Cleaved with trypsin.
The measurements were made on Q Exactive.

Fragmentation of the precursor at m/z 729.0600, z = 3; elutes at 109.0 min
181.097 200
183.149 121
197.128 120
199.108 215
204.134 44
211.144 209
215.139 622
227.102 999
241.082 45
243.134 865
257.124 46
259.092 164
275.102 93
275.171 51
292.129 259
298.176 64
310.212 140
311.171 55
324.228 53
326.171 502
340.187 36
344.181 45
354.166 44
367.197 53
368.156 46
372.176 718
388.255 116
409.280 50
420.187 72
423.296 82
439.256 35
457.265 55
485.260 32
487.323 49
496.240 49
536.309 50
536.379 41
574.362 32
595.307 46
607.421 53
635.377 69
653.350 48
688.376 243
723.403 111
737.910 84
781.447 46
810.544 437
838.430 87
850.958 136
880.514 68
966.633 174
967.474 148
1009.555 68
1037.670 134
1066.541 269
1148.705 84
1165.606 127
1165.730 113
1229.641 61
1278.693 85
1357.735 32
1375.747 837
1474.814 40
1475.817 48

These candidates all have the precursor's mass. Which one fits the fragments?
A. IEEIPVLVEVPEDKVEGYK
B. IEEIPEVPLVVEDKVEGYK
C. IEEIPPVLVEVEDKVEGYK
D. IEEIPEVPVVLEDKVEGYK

Answer: B, IEEIPEVPLVVEDKVEGYK. Match counts for b and y ions: 10 for A, 17 for B, 11 for C and 15 for D.

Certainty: firm
Fragment ions:
- 227.102: internal PE
- 243.134: b2
- 1375.747: y12
- 372.176: b3
- 215.139: a2
- 326.171: internal PEV
- 1066.541: y9
- 688.376: y12(2+)
- 199.108: internal PE-CO
- 211.144: internal IP
- 259.092: internal EE
- 967.474: y8
- 310.212: internal VPL
- 850.958: y15(2+)
- 1165.606: y10
- 183.149: internal IP-CO
- 197.128: internal VP
- 723.403: y6
- 838.430: y7
- 1278.693: y11
- 737.910: y13(2+)
- 635.377: internal PEVPLV
- 457.265: a4
- 367.197: y3
- 536.309: internal PEVPL
- 409.280: internal VPLV
- 496.240: y4
- 1475.817: y13 13C
- 653.350: internal PLVVED
- 595.307: y5
- 241.082: internal EE-H2O
- 344.181: a3
- 354.166: b3-H2O
- 1474.814: y13
- 340.187: internal EIP
- 439.256: internal IPEV
- 1357.735: y12-H2O
- 485.260: b4
Probably co-isolated: YQQAGVPLLVLAGK/2 at m/z 728.93, with y2 204.134, y3 275.171, b2 292.129, y4 388.255, b3 420.187, y5 487.323, y8 810.544, y10 966.633, y11 1037.670, y12 1165.730